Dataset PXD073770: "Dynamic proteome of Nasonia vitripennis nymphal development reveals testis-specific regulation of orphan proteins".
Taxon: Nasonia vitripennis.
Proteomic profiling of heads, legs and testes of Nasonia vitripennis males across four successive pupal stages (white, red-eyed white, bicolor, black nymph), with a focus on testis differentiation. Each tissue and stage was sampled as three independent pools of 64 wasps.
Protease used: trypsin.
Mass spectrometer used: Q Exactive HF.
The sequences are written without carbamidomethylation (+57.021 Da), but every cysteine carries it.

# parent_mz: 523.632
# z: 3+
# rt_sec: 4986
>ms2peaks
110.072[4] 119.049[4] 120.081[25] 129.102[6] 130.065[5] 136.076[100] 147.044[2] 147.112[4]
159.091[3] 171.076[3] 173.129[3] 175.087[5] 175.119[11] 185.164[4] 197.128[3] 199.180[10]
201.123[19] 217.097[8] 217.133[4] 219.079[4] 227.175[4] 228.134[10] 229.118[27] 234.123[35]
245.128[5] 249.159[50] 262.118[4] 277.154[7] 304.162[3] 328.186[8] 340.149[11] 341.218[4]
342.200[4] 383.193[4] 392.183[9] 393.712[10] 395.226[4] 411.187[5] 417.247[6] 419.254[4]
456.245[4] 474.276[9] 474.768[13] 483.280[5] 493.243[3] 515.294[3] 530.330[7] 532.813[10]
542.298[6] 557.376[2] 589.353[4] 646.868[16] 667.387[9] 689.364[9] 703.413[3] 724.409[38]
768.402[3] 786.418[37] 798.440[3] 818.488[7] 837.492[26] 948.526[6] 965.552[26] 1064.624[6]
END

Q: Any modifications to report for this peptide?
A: No modification to report.

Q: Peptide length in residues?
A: 13 residues in total.

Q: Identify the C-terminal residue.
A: It is arginine (R).

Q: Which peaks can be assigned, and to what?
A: y(1) +R 175.119, y(2) +E 304.162, y(3) +L 417.247, y(4) +L 530.330, y(5) +H 667.387, y(6) +G 724.409, y(7) +L 837.492, y(7) 2+ 419.254, y(8) +Q 965.552, y(8) 2+ 483.280, y(9) +V 1064.624, y(9) 2+ 532.813, y(10) 2+ +L 589.353, y(11) 2+ +D 646.868, y(12) 2+ +L 703.413, b(2) +YL 277.154, b(3) +D 392.183, y(8)-NH3 948.526, y(8)-H2O 2+ 474.276, y(8)-NH3 2+ 474.768, a(2) 249.159, int LL-CO 199.180, int LD-CO 201.123, int LL 227.175, int VQ 228.134, int LD 229.118, int DLV 328.186, int LVQ 341.218, int LDL 342.200, int DLVQ 456.245, imm(H) 110.072, imm(Y) 136.076

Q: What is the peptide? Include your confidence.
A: YLDLVQLGHLLER
How sure: 0.99
Could also be: none in contention
Probably co-isolated: NFPFFTFK/2 at m/z 524.27, with y(1) 147.112, b(2) 262.118, y(3) 395.226, y(4) 542.298, y(5) 689.364, y(6) 786.418